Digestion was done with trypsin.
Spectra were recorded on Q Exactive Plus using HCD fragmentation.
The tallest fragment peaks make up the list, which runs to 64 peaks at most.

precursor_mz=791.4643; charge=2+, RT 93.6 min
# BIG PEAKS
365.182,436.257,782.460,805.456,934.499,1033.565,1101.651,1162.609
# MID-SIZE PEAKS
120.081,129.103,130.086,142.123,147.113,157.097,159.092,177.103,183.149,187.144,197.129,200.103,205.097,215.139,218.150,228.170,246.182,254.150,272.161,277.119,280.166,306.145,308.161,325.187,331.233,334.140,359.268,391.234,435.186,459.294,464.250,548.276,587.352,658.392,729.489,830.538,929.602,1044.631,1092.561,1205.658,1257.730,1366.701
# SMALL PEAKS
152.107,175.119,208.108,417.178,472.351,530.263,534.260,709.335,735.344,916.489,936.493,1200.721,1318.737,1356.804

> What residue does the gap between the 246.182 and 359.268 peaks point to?
Measured gap 113.086 versus residue mass 113.084: a match to leucine or isoleucine (L/I).

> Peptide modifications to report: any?
None to report.

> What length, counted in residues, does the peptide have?
Its length is 16 residues.

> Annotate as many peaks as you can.
m/z 147.113: y1 +K
m/z 246.182: y2 +V
m/z 359.268: y3 +L
m/z 472.351: y4 +L
m/z 729.489: y7 +SGL
m/z 830.538: y8 +T
m/z 929.602: y9 +V
m/z 1044.631: y10 +D
m/z 1101.651: y11 +G
m/z 1200.721: y12 +V
m/z 1257.730: y13 +G
m/z 1356.804: y14 +V
m/z 325.187: b3 +QPV
m/z 129.103: y1-H2O
m/z 130.086: y1-NH3
m/z 228.170: y2-H2O
m/z 208.108: b2-H2O
m/z 308.161: b3-NH3
m/z 365.182: b4-NH3
m/z 464.250: b5-NH3
m/z 1092.561: b12-H2O
m/z 1205.658: b13-H2O
m/z 1318.737: b14-H2O
m/z 782.460: p-H2O^2
m/z 254.150: PVG internal

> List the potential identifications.
QPVGVGDVTSGLLLVK (high)
Probable second peptide in the scan: LTGFEVEFAQQLAK (2+), giving b2 215.139, y2 218.150, b3 272.161, y3 331.233, y4 459.294, b5 548.276, y5 587.352, y6 658.392, y7 805.456, y8 934.499, y9 1033.565, y10 1162.609, y12 1366.701